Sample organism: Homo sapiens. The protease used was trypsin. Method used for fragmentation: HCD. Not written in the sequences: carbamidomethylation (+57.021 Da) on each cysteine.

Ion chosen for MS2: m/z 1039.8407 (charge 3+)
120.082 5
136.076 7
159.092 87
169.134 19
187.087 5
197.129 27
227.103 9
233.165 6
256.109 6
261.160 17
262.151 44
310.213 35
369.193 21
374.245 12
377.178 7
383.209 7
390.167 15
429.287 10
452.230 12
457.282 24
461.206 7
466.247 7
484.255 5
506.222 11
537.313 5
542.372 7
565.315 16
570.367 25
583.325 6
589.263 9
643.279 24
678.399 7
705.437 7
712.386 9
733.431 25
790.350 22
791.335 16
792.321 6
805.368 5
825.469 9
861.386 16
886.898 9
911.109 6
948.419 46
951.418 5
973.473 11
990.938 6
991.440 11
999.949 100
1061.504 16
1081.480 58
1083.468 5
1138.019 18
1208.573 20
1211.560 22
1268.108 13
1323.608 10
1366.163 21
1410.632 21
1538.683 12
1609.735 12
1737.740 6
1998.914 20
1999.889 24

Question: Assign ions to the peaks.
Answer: 120.08 F immonium, 136.08 Y immonium, 159.09 W immonium, 169.13 internal-PV-CO, 197.13 internal-PV, 227.10 internal-PE, 233.17 internal-LF-CO, 261.16 internal-LF, 262.15 y2, 310.21 internal-PVL, 369.19 b3-H2O, 374.25 internal-LFL, 377.18 y3, 383.21 internal-WPV, 390.17 internal-YPE, 457.28 internal-PVLF, 461.21 internal-PEYA, 466.25 b4-H2O, 484.26 b4, 506.22 y4, 537.31 internal-LFLY, 565.32 b5-H2O, 570.37 internal-PVLFL, 583.33 b5, 589.26 internal-PEYAQ, 643.28 y5, 678.40 b6-H2O, 733.43 internal-PVLFLY, 790.35 y6, 805.37 y14 2+, 825.47 b7-H2O, 861.39 y7, 886.90 y15 2+, 911.11 y23 3+, 948.42 y8, 951.42 y16 2+, 990.94 y17-H2O 2+, 991.44 y17-NH3 2+, 999.95 y17 2+, 1061.50 y9, 1081.48 y18 2+, 1138.02 y19 2+, 1208.57 y10, 1211.56 y20 2+, 1268.11 y21 2+, 1323.61 y11, 1366.16 y23 2+, 1410.63 y12, 1538.68 y13, 1609.74 y14

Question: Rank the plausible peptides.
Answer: LSWPVLFLYPEYAQSDFISAFHEDSR
Certainty: 99%